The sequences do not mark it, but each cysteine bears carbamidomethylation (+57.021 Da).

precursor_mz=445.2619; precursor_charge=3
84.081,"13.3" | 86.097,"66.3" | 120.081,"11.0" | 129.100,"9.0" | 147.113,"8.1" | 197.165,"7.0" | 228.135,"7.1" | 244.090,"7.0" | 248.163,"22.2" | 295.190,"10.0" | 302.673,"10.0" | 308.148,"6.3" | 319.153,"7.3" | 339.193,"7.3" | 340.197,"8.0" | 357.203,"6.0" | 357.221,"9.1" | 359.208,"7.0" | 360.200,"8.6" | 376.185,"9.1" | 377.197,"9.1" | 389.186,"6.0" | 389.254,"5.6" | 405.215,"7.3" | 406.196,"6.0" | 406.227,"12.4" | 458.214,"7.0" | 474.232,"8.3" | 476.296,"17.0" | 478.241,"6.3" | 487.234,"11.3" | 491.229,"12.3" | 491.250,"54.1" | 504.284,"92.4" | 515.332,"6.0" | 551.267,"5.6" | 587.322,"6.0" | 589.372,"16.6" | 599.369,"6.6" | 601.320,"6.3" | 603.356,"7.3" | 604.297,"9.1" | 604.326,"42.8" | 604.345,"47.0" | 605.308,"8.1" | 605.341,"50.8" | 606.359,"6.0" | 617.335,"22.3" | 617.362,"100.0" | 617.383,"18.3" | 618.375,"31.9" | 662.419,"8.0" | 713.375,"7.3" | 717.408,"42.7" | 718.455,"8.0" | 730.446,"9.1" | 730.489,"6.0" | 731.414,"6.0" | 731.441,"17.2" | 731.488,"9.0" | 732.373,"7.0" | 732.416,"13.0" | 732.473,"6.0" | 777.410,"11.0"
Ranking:
#1 KLDFIILNETK (confidence 99%)
PTMs: none; Formula: C62H104N14O18; Precursor error: -1.1 ppm; Intensity explained: 52%; Protein match: Dipeptidyl peptidase 4 (DPP4, P27487); Protein positions: 513-523; Taxon: Homo sapiens; Neutral mass: 1332.764 Da
Peak annotations: 84.08: immonium K-NH3; 86.10: immonium L/I; 120.08: immonium F; 147.11: y1; 228.14: int. LN; 244.09: int. NE; 248.16: y2; 302.67: y5^2; 357.22: b6-NH3^2; 359.21: y6^2; 376.19: int. LDF; 377.20: y3; 491.25: y4; 504.28: b4; 589.37: a5; 604.33: y5; 617.36: b5; 717.41: y6; 730.45: b6

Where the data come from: Organism of origin: Homo sapiens. Raw data were re-searched with three search engines and a combined score under target-decoy FDR control. Runs are repeated analyses of the same fibroblast line, with no experimental groups. Digestion of the proteins employed trypsin. These spectra were measured on TripleTOF 5600.